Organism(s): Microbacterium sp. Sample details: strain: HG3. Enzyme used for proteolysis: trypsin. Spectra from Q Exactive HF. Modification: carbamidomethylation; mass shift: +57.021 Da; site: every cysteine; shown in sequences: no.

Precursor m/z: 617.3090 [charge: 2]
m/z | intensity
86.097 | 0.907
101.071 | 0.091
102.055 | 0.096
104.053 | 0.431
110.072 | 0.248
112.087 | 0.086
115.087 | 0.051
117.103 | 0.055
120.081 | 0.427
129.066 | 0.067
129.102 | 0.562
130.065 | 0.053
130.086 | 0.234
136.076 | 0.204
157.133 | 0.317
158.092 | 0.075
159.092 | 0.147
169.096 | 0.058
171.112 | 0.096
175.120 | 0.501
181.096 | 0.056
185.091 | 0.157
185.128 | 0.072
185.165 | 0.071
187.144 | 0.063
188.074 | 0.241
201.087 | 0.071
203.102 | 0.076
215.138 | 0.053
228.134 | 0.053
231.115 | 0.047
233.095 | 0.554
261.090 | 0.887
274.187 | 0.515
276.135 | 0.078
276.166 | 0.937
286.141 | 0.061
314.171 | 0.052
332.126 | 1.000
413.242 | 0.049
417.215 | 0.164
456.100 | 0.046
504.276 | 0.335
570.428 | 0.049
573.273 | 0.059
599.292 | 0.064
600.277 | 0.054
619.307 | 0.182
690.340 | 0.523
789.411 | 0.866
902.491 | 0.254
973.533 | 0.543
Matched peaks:
y1 175.120
y2 276.166
y4 504.276
y5 619.307
y6 690.340
y7 789.411
y8 902.491
y9 973.533
b2 261.090
b3 332.126
y1-NH3 158.092
a2 233.095
int(AI-CO) 157.133
int(VA) 171.112
int(AI) 185.128
int(EA) 201.087
int(VAD) 286.141
int(EAI) 314.171
int(EAIV) 413.242
imm. L/I 86.097
imm. E 102.055
imm. M 104.053
imm. R-NH3 112.087
Sequence: MEAIVADLDTR
Confidence in the match: 0.99
Modifications: none; Chemical formula: C51H88N14O19S; Monoisotopic mass: 1232.6071 Da; Precursor mass error: -2.9 ppm; Backbone bonds with an ion: 8 of 10; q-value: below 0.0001; Residues whose order the peaks leave open: M1-E2, L8-D9